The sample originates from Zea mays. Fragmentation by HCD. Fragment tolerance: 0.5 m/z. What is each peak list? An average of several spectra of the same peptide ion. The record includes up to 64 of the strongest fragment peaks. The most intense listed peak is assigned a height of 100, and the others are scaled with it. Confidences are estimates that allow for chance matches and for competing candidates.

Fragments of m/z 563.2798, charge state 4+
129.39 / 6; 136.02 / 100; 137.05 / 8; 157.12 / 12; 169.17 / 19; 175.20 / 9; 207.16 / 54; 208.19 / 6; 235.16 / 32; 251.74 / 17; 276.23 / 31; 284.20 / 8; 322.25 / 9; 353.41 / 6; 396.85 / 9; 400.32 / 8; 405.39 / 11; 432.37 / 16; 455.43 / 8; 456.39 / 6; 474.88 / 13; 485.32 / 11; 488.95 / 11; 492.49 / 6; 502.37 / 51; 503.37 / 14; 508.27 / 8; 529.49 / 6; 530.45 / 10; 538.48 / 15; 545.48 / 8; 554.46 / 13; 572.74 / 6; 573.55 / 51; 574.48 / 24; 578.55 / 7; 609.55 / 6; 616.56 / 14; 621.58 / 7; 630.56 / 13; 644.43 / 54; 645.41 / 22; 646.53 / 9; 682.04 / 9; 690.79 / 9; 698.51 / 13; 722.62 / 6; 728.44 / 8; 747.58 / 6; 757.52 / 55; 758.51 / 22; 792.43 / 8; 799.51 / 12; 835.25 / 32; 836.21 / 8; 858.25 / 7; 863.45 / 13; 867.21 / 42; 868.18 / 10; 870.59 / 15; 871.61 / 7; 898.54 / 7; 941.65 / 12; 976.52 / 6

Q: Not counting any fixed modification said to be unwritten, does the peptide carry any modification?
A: Yes, it carries oxidation on M12.

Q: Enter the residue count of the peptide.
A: Residue count: 21.

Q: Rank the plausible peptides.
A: {"YASPVPSHADHM[Oxidation]AILAAPETR": "almost certain"}

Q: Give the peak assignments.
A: 136.02 Y immonium, 757.52 y7+, 207.16 a2+, 644.43 y6+, 573.55 y5+, 502.37 y4+, 867.21 y16++, 235.16 b2+, 276.23 y2+, 574.48 y5+ isotope, 645.41 y6+ isotope, 758.51 y7+ isotope, 251.74 y4++, 870.59 y8+, 503.37 y4+ isotope, 157.12 y1-H2O+, 941.65 y9+, 485.32 y4-NH3+, 405.39 y3+, 322.25 b3+, 175.20 y1+, 682.04 b13-H2O++, 871.61 y8+ isotope, 747.58 b14++

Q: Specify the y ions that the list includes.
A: y1, y2, y3, y4, y5, y6, y7, y8, y9 and y16.

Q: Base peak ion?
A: The signal at m/z 136.02 corresponds to Y immonium, namely the immonium ion of tyrosine.

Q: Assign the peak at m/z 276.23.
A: The ion at m/z 276.23 is y2+, corresponding to the last 2 residues (TR), charge 1+.